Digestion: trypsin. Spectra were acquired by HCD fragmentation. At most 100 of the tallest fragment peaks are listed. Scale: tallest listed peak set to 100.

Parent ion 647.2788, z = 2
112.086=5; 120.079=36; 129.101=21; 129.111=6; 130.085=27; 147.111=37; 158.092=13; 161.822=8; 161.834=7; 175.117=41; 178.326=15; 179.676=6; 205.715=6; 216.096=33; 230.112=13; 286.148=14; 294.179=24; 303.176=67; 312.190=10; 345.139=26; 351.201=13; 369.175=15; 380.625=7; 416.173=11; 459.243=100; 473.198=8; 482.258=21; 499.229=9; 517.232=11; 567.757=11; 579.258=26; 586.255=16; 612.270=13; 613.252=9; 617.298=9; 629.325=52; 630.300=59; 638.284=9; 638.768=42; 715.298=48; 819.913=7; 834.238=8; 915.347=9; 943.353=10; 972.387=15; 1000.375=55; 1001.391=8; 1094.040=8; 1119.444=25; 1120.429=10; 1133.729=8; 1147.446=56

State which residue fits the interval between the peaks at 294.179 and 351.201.
It works out to 57.022, which fits glycine (G) (residue mass 57.021).

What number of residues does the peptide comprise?
Its length is 10 residues.

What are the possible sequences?
1. RGENEEC(+125.05)GFK (0.99)

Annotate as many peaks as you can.
112.086 imm(R-NH3), 120.079 imm(F), 129.101 y1-H2O, 130.085 y1-NH3, 147.111 y1, 294.179 y2, 351.201 y3, 579.258 y4, 586.255 b5, 638.768 precursor-NH3 2+, 715.298 b6, 943.353 b7, 1000.375 b8, 1119.444 y9-H2O, 1120.429 y9-NH3, 1147.446 b9

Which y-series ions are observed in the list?
y1, y2, y3 and y4.

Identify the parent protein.
Protein phosphatase 2C (Rt10032_c07g3048, A0A511KF83, Rhodotorula toruloides), residues 126 to 135 (not unique: other genes encoding it, 1).